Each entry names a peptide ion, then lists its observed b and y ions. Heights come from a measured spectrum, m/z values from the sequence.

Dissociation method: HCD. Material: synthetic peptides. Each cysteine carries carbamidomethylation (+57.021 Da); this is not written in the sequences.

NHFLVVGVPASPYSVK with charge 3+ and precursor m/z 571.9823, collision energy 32
[147.113 5] y_1,
[246.181 2] y_2,
[252.109 13] b_2,
[333.213 4] y_3,
[355.703 2] b_6^2+,
[384.214 5] b_7^2+,
[399.178 26] b_3,
[424.729 73] y_8^2+,
[496.277 2] y_4,
[512.262 31] b_4,
[593.329 23] y_5,
[611.330 36] b_5,
[680.361 31] y_6,
[710.398 9] b_6,
[751.398 27] y_7,
[767.420 63] b_7,
[848.451 100] y_8,
[866.488 13] b_8,
[1004.541 3] y_10

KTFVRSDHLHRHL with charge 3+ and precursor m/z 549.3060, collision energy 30
[132.102 5] y_1,
[230.150 4] b_2,
[269.161 4] y_2,
[338.206 4] y_5^2+,
[406.736 26] y_6^2+,
[417.727 23] b_7^2+,
[486.257 7] b_8^2+,
[542.799 15] b_9^2+,
[562.321 22] y_4,
[585.816 3] y_9^2+,
[611.328 3] b_10^2+,
[635.350 5] y_10^2+,
[675.405 9] y_5,
[689.379 5] b_11^2+,
[708.884 45] y_11^2+,
[757.908 4] b_12^2+,
[759.408 100] y_12^2+,
[812.464 17] y_6,
[834.447 9] b_7

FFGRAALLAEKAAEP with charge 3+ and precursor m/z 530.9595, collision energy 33
[116.071 100] y_1,
[258.145 4] y_5^2+,
[295.144 3] b_2,
[325.674 4] b_6^2+,
[382.216 11] b_7^2+,
[438.758 1] b_8^2+,
[474.277 1] b_9^2+,
[508.267 4] b_4,
[515.282 3] y_5,
[579.304 3] b_5,
[602.846 2] b_11^2+,
[638.364 13] b_12^2+,
[644.325 7] y_6,
[648.867 8] y_13^2+,
[650.341 21] b_6,
[673.883 10] b_13^2+,
[715.362 15] y_7,
[722.401 5] y_14^2+,
[738.404 7] b_14^2+,
[763.425 55] b_7,
[828.446 3] y_8,
[876.509 23] b_8,
[947.546 13] b_9,
[1076.589 19] b_10